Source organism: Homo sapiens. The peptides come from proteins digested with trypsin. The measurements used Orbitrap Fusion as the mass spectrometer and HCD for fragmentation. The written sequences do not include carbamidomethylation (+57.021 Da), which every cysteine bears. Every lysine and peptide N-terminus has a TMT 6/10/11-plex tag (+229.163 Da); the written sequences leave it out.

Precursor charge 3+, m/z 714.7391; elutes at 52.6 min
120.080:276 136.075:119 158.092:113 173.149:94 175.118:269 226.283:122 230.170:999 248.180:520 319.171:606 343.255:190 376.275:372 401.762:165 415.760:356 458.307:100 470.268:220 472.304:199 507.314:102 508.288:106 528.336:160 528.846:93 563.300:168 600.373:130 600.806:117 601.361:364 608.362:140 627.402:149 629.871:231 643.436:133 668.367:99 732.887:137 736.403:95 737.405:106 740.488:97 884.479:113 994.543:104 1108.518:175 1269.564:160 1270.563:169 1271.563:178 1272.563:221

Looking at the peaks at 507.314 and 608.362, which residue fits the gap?
Observed difference: 101.048. Matching residue: threonine (T). Residue mass: 101.048.

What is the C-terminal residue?
Lysine (K).

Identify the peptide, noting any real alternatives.
KNEILSDFETMK
Estimated confidence: 99%
Also possible: none found

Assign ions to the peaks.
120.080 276 F immonium
136.075 119 ?
158.092 113 ?
173.149 94 ?
175.118 269 ?
226.283 122 ?
230.170 999 intact tag
248.180 520 ?
319.171 606 ?
343.255 190 ?
376.275 372 y1
401.762 165 ?
415.760 356 b3 2+
458.307 100 ?
470.268 220 ?
472.304 199 b4 2+
507.314 102 y2
508.288 106 ?
528.336 160 ?
528.846 93 b5 2+
563.300 168 ?
600.373 130 ?
600.806 117 ?
601.361 364 ?
608.362 140 y3
627.402 149 ?
629.871 231 b7 2+
643.436 133 ?
668.367 99 ?
732.887 137 ?
736.403 95 ?
737.405 106 y4
740.488 97 ?
884.479 113 y5
994.543 104 ?
1108.518 175 ?
1269.564 160 ?
1270.563 169 ?
1271.563 178 ?
1272.563 221 ?

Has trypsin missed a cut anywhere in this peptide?
Total missed: 1 (after K1).

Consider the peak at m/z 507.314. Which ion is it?
At m/z 507.314 the ion is y2, which denotes the last 2 residues (MK), charge 1+.

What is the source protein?
E3 ubiquitin-protein ligase TRIM13 (TRIM13, O60858), residues 197 to 208.